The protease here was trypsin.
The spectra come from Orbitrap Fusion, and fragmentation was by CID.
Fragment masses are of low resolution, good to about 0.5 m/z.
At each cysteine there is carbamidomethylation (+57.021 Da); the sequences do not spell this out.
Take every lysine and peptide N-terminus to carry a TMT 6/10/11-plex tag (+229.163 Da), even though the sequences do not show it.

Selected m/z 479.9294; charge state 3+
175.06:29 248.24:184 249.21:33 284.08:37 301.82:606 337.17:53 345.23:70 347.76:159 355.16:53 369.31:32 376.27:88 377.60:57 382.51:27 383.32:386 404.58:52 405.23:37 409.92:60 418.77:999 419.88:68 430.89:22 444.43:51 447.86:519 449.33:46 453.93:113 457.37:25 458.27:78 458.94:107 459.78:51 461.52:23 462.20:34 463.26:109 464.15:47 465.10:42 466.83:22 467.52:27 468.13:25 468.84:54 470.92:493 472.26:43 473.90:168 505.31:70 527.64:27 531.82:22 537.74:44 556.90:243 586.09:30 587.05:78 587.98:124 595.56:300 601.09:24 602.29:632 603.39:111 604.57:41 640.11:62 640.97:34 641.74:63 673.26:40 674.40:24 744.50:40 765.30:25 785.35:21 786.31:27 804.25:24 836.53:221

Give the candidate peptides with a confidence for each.
DHPDAAPEK - 0.98

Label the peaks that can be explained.
b6^2 418.77, y3 602.29, y3^2 301.82, b5^2 383.32, b6 836.53, p-H2O^3 473.90, b4^2 347.76, y3 iso1 603.39, y1 376.27, y2 505.31, b1 345.23, y4^2 337.17, y5 744.50, b5 765.30, b8^2 531.82

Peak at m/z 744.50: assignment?
Ion y5 is the peak at m/z 744.50: the last 5 residues (AAPEK), charge 1+.

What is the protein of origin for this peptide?
Aspartate aminotransferase (PAPYR_930, A0ABQ8UXL7), residues 35 to 43.